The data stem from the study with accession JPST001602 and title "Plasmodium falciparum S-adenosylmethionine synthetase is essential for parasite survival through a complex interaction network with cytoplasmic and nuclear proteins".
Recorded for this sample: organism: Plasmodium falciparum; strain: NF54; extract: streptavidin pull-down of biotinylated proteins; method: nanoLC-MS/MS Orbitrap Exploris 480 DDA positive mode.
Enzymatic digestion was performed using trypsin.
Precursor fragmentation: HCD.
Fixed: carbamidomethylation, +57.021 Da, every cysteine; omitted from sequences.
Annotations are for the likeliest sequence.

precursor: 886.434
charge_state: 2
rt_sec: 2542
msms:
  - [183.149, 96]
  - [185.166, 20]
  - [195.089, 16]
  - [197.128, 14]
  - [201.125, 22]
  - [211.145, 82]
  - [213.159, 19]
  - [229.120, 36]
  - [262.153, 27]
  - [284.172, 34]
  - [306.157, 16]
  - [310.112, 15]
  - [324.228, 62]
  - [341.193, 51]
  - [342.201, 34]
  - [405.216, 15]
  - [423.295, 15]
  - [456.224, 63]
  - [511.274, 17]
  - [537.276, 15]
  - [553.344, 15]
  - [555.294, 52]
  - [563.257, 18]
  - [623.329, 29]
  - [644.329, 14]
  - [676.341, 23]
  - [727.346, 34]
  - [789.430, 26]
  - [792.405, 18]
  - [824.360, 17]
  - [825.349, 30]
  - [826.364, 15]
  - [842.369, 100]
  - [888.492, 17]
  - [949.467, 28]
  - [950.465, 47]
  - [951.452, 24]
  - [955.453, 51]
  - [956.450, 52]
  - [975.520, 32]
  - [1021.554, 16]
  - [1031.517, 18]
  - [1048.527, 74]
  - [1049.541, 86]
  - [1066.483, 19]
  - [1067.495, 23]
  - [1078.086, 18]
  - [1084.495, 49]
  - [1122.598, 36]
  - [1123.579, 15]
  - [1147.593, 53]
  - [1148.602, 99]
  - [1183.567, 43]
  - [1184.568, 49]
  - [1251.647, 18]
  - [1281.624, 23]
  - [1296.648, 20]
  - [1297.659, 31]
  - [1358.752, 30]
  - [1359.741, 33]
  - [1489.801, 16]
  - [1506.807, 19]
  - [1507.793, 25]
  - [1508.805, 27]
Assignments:
| m/z | ion |
|---|---|
| 201.13 | a2 |
| 229.12 | b2 |
| 262.15 | y2 |
| 563.26 | y4 |
| 676.34 | y5 |
| 789.43 | y6 |
| 888.49 | y7 |
| 975.52 | y8 |
| 1122.60 | y9 |
| 1251.65 | y10 |
Peptide: IDYEEFSVIIWDSR
Assignment confidence: 90%
PTMs: none | Elemental formula: C82H118N18O26 | Bonds covered: 9 of 13 | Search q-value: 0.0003 | Neutral mass: 1770.853 Da | Residues the ladder does not order: I1-D2, Y3-E4, W11-D12, S13-R14